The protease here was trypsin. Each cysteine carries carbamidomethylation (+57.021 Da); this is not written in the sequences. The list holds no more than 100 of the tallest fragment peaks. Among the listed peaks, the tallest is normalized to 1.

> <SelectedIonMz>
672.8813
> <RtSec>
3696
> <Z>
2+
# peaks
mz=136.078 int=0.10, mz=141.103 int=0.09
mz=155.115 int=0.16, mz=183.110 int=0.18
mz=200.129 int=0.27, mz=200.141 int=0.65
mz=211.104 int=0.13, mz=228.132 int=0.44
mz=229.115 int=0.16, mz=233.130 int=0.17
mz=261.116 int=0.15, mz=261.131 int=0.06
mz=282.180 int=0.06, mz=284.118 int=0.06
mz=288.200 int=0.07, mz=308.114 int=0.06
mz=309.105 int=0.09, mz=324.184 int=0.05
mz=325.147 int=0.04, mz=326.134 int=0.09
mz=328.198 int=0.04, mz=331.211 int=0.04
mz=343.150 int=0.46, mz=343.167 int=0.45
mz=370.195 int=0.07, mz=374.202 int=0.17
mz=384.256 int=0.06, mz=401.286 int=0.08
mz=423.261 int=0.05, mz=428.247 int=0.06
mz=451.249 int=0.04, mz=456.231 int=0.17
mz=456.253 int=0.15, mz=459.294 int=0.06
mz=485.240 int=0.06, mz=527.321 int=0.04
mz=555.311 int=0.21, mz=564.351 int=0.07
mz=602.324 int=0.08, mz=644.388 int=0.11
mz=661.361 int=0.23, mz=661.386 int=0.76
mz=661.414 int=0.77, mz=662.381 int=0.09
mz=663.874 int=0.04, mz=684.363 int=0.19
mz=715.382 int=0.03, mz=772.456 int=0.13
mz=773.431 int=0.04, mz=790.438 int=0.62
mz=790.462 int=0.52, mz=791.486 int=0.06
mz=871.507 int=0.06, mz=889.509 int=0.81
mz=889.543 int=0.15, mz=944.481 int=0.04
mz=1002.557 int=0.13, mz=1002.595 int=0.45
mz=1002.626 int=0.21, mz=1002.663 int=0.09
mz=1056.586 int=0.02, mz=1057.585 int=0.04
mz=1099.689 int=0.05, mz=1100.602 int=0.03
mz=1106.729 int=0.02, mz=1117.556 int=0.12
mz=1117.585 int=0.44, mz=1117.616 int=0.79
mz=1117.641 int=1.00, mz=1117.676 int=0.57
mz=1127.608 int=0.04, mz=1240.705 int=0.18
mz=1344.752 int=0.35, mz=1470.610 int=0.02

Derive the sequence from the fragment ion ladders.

Taking the precursor at m/z 672.8813 with its charge of 2+, we get a neutral mass of 1343.748 Da.

y series, read from the C-terminus, starting from water plus a proton (19.018):
y2 288.200: +269.182 = a gap, perhaps L/I + R
y3 401.286: +113.086 = L/I
y4 564.351: +163.065 = Y
y5 661.414: +97.063 = P
y6 790.438: +129.024 = E
y7 889.509: +99.071 = V
y8 1002.595: +113.086 = L/I
y9 1117.616: +115.021 = D
Going from the last y ion to the whole peptide (MH+): 227.14 = a gap, perhaps A + R, or L/I + N, or Q + V

The b series goes from the N-terminus, and its starting value is a proton (1.007):
b2 228.132: +227.125 = a gap, perhaps A + R, or L/I + N, or Q + V
b3 343.167: +115.035 = D
b4 456.253: +113.086 = L/I
b5 555.311: +99.058 = V
b6 684.363: +129.052 = E
b8 944.481: +260.118 = a gap, perhaps L/I + M(+15.99), or P + Y
Interval from the last b ion to the full peptide (MH+ less H2O): 382.26 = an open gap

Result: [227.125]DLVEPYL[269.182], incomplete where a mass is shown. I and L are not distinguished.

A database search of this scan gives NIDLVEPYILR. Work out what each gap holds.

227.125: NI, 227.127 by calculation
269.182: LR, 269.185 by calculation
Peptide mass: 1343.745 Da (calculated).

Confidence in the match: secure
Marked peaks: {"136.078": "immonium Y", "200.141": "a2", "211.104": "b2-NH3", "228.132": "b2", "288.200": "y2", "325.147": "b3-H2O", "326.134": "b3-NH3", "331.211": "y5++", "343.167": "b3", "384.256": "y3-NH3", "401.286": "y3", "428.247": "a4", "456.253": "b4", "555.311": "b5", "564.351": "y4", "644.388": "y5-NH3", "661.414": "y5", "663.874": "prec-H2O++", "684.363": "b6", "773.431": "y6-NH3", "790.438": "y6", "871.507": "y7-H2O", "889.509": "y7", "944.481": "b8", "1002.595": "y8", "1100.602": "y9-NH3", "1117.616": "y9", "1344.752": "prec"}